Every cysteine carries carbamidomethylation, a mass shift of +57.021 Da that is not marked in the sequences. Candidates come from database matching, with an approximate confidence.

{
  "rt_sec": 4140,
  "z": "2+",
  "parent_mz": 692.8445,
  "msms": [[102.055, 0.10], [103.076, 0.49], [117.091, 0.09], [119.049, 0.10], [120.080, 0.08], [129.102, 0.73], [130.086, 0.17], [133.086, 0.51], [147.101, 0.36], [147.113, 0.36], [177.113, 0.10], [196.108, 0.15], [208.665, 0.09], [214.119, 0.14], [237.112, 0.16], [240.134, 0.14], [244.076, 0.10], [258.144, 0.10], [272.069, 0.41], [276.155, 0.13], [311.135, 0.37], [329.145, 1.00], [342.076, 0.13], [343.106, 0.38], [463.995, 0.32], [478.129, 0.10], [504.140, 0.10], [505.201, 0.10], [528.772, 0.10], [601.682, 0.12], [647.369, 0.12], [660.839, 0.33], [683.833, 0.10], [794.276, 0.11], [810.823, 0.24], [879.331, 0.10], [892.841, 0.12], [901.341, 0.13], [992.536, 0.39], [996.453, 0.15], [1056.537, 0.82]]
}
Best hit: (fo)-GKDPLM(ox)YFIEK 0.85
Mods: formylation on the N-terminus and oxidation on M6; Calculated monoisotopic mass: 1383.6744 Da; Error: +0.0 ppm; Backbone bonds with an ion: 5 of 10; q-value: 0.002; Source protein: Myomesin 2 (Myom2, Q14BI5); Protein positions: 538-548; Protein's organism: Mus musculus
Marked peaks: y1 (147.11) | y2 (276.16) | y8 (1056.54) | y8²⁺ (528.77) | b2 (214.12) | b3 (329.15) | b8 (996.45) | y1-H2O (129.10) | y1-NH3 (130.09) | y2-H2O (258.14) | b2-H2O (196.11) | b3-H2O (311.14) | parent-H2O²⁺ (683.83) | imm(E) (102.06) | imm(F) (120.08)

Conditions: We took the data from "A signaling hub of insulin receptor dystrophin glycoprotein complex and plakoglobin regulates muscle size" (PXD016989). Sample: Mus musculus. The study asks how plakoglobin, the dystrophin glycoprotein complex and the insulin receptor form a signaling assembly that controls mouse skeletal muscle size. Plakoglobin-containing protein complexes from mouse muscle were purified by chromatography (gel filtration, anion exchange or 6His-plakoglobin pull-down), separated by SDS-PAGE and identified by mass spectrometry. Sample conditions: extract: anion exchange (Resource Q) protein complex fraction, SDS-PAGE lane in-gel digest. The protease here was trypsin. Peptides were fragmented with HCD and the spectra were recorded on Q Exactive.